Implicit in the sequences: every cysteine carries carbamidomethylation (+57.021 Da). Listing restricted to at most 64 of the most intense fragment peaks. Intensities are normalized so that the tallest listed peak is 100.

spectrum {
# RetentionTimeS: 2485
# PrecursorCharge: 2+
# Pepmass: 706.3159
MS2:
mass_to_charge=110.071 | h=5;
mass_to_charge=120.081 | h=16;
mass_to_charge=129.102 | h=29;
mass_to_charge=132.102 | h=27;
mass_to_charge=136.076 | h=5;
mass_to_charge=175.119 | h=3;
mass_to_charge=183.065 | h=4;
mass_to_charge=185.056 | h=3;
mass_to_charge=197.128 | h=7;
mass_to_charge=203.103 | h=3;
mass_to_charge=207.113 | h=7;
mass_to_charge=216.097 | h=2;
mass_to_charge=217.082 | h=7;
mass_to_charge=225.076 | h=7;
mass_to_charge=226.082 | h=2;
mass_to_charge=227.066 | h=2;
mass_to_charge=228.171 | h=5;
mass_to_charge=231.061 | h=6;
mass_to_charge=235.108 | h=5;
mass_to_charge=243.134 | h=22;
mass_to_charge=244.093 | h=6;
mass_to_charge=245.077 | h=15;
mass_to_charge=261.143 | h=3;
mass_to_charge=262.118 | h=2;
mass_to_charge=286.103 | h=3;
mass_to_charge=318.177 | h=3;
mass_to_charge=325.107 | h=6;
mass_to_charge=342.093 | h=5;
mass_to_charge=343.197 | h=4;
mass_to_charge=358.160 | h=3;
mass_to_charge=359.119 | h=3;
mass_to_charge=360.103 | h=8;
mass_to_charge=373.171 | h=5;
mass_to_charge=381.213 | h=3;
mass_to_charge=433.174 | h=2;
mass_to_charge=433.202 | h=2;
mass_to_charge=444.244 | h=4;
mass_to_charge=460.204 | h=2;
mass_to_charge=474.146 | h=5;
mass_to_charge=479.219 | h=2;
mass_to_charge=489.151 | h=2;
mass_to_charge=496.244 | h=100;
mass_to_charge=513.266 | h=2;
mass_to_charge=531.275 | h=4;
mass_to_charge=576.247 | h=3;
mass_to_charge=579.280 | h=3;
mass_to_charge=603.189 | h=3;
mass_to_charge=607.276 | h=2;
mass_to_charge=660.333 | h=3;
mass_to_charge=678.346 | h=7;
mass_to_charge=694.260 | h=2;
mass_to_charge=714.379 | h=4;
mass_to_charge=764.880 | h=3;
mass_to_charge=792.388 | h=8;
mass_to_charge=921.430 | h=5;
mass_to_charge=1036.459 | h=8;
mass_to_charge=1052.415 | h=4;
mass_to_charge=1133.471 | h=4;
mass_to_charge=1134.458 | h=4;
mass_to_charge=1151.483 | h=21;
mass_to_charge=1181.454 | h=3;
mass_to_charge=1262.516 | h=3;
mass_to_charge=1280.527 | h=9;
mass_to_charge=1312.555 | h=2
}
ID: VKDTSFNEDDEL
Certainty: 0.99
Runners-up: n/a
Modified residues: none
Molecular formula: C59H90N14O26
Calculated monoisotopic mass: 1410.6151 Da
Precursor error: +1.5 ppm
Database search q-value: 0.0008
Protein match: (rape) hypothetical protein (DARMORV10_A03P40220.1, A0A816W1T1)
What each peak is: y1 132.102; y2 261.143; y11 1312.555; b2 228.171; b3 343.197; b4 444.244; b5 531.275; b6 678.346; b7 792.388; b8 921.430; b9 1036.459; b10 1151.483; b10++ 576.247; b11 1280.527; y2-H2O 243.134; y3-H2O 358.160; b5-H2O 513.266; b6-H2O 660.333; b10-H2O 1133.471; b10-NH3 1134.458; b11-H2O 1262.516; int. EDD-H2O 342.093; int. NED 359.119; int. EDD 360.103; int. NEDD 474.146; immonium F 120.081

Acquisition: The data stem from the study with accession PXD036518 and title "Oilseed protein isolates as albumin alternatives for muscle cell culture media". Experimental condition: organism: Brassica napus; material: rapeseed protein isolate; extract: alkaline extraction, acid precipitation, soluble at pH 7.2, ultrafiltration 3 kDa. Cleaved with trypsin. The mass spectrometer used was Orbitrap Exploris 480, with HCD as the fragmentation method.